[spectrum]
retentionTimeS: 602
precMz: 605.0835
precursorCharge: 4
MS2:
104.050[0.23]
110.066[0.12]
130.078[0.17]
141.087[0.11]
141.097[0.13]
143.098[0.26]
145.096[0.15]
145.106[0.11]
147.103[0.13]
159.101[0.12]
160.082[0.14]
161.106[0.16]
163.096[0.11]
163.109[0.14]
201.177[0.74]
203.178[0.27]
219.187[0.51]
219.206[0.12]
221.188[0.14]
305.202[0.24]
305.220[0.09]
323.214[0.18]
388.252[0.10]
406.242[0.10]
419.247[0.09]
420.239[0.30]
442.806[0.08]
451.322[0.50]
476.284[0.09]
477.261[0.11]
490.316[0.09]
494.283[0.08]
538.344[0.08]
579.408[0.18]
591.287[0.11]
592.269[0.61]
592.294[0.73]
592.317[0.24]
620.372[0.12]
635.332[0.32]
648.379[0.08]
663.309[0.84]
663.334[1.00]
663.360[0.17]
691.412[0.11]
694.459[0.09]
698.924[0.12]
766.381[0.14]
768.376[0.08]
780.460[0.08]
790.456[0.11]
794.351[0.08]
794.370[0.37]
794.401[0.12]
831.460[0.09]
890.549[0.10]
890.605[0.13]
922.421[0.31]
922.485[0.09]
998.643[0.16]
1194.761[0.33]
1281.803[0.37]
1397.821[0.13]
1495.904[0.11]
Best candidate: [iTRAQ8plex]-DGDAMQVDSPVDK[iTRAQ8plex]K[iTRAQ8plex]
Reliability: very strong, 99%
Modified residues: an iTRAQ 8-plex tag on the N-terminus, an iTRAQ 8-plex tag on K13 and an iTRAQ 8-plex tag on K14
Calculated monoisotopic mass: 2416.3036 Da
Mass error: +0.5 ppm
Cleavages seen: 11 of 13
Observed mass: 2416.305 Da
Stretches of unproven order: P10-V11, D12-K13
Fragment ions:
y1	451.322
y3	998.643
y5	1194.761
y6	1281.803
y7^2	698.924
y8	1495.904
b1	420.239
b2	477.261
b3	592.294
b4	663.334
b5	794.370
b6	922.421
a4	635.332

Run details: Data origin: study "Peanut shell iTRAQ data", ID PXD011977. The sample analysed here came from Arachis hypogaea. Sample details: run type: fraction series; material: shell; extract: high-pH reversed-phase peptide fraction; itraq channels: mixed treatment conditions. Enzyme: trypsin. Run on TripleTOF 5600.